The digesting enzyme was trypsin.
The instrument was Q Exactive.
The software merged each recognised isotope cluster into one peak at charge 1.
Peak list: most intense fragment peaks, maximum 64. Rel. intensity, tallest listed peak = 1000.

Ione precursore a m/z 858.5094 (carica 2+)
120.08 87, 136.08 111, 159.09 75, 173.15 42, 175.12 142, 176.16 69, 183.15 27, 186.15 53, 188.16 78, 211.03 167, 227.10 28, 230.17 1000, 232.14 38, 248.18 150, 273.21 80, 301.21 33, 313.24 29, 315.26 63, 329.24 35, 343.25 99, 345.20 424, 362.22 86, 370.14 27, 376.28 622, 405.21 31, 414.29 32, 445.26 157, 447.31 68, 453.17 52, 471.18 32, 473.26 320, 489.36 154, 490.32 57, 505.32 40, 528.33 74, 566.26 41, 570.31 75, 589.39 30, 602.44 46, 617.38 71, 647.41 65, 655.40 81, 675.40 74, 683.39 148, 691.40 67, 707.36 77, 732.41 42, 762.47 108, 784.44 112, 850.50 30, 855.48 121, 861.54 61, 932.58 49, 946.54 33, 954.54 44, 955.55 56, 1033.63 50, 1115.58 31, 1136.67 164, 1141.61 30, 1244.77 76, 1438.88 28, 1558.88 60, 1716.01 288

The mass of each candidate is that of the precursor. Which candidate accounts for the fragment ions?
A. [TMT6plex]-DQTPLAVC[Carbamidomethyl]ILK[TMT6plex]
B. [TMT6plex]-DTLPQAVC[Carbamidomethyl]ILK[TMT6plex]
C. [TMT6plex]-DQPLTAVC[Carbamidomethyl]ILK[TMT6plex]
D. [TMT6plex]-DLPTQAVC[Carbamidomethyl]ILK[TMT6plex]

It's C: [TMT6plex]-DQPLTAVC[Carbamidomethyl]ILK[TMT6plex]. Matched b and y ions stand at 11 for A, 10 for B, 14 for C and 10 for D.

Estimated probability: 99%
Ion assignments: intact tag 230.17 | b1 345.20 | y1 376.28 | a2 445.26 | b2 473.26 | y2 489.36 | b3 570.31 | y3 602.44 | a4 655.40 | b4 683.39 | y4 762.47 | b5 784.44 | b6 855.48 | y5 861.54 | y6 932.58 | b7 954.54 | y7 1033.63 | p 1716.01